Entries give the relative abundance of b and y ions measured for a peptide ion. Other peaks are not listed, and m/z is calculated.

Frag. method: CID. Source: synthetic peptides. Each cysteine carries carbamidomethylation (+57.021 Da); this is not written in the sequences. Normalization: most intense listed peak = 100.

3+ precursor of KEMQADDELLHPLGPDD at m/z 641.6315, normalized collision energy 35
pk 195.096 1 = b3++
pk 249.072 1 = y2
pk 258.145 1 = b2
pk 259.126 1 = b4++
pk 346.124 8 = y3
pk 352.158 1 = b6++
pk 389.185 1 = b3
pk 403.146 18 = y4
pk 409.671 1 = b7++
pk 432.217 1 = y8++
pk 474.192 3 = b8++
pk 488.759 2 = y9++
pk 516.230 3 = y5
pk 517.244 2 = b4
pk 530.734 11 = b9++
pk 553.280 1 = y10++
pk 587.276 14 = b10++
pk 588.281 3 = b5
pk 610.793 2 = y11++
pk 613.283 22 = y6
pk 655.806 35 = b11++
pk 668.307 1 = y12++
pk 703.308 2 = b6
pk 704.332 4 = b12++
pk 750.342 16 = y7
pk 760.874 84 = b13++
pk 767.855 1 = y14++
pk 789.385 57 = b14++
pk 818.335 2 = b7
pk 833.375 2 = y15++
pk 837.911 4 = b15++
pk 863.426 10 = y8
pk 895.425 100 = b16++
pk 897.896 3 = y16++
pk 947.378 5 = b8
pk 976.510 2 = y9
pk 1060.462 3 = b9
pk 1105.552 1 = y10
pk 1173.546 1 = b10
pk 1220.579 1 = y11
pk 1310.604 1 = b11

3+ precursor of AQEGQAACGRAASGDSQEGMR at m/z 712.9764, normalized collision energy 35
pk 200.103 1 = b2
pk 310.645 1 = y5++
pk 329.146 3 = b3
pk 354.161 1 = y6++
pk 363.181 2 = y3
pk 386.167 1 = b4
pk 440.185 1 = y8++
pk 492.223 2 = y4
pk 514.226 2 = b5
pk 515.230 3 = b10++
pk 519.219 2 = y10++
pk 550.749 7 = b11++
pk 585.263 7 = b6
pk 586.267 10 = b12++
pk 620.282 3 = y5
pk 656.300 3 = b7
pk 658.294 2 = b14++
pk 661.299 12 = y13++
pk 707.314 3 = y6
pk 741.315 16 = y14++
pk 759.323 1 = b16++
pk 776.833 26 = y15++
pk 812.352 28 = y16++
pk 816.331 2 = b8
pk 822.341 3 = y7
pk 823.353 2 = b17++
pk 873.352 1 = b9
pk 876.381 5 = y17++
pk 879.362 6 = y8
pk 887.874 4 = b18++
pk 904.892 43 = y18++
pk 966.395 12 = y9
pk 969.413 100 = y19++
pk 981.905 3 = b20++
pk 1029.453 1 = b10
pk 1033.442 1 = y20++
pk 1037.432 3 = y10
pk 1100.490 1 = b11
pk 1108.469 1 = y11
pk 1171.527 1 = b12
pk 1258.559 1 = b13

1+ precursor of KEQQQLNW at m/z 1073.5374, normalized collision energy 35
pk 319.140 1 = y2
pk 386.203 5 = b3
pk 432.224 1 = y3
pk 514.262 10 = b4
pk 560.283 2 = y4
pk 642.321 16 = b5
pk 688.341 6 = y5
pk 755.405 79 = b6
pk 816.400 10 = y6
pk 869.448 100 = b7
pk 945.442 5 = y7